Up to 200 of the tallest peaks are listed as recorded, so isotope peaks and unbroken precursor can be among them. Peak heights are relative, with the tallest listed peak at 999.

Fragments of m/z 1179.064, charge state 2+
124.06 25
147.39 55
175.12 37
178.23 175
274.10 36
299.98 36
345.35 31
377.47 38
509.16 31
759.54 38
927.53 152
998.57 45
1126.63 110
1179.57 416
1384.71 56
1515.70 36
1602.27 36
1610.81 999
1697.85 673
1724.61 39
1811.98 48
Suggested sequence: SDSGEALSPEEEQAGGGLLANVAR
Confidence: very likely
Mods: none
Molecular formula: C96H157N29O40
Monoisotopic mass: 2356.1143 Da
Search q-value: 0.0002
Observed mass: 2356.113 Da
Order taken from the database: S1-L7, P9-E10, G15-A23
Peak annotations: [(175.12, "y(1)"), (274.10, "internal SGE"), (927.53, "y(10)"), (998.57, "y(11)"), (1126.63, "y(12)"), (1384.71, "y(14)"), (1610.81, "y(16)"), (1697.85, "y(17)")]

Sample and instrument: Species in the dataset: Spodoptera frugiperda and Trichoplusia ni. Sample details: strain: High Five; material: cells; extract: tryptic peptides, high pH reversed-phase prefractionated; method: MaxQuant Andromeda peak list, HCD FTMS. Proteins were digested with trypsin. The peak lists were processed by MaxQuant, which moves fragments of known charge to their 1+ m/z.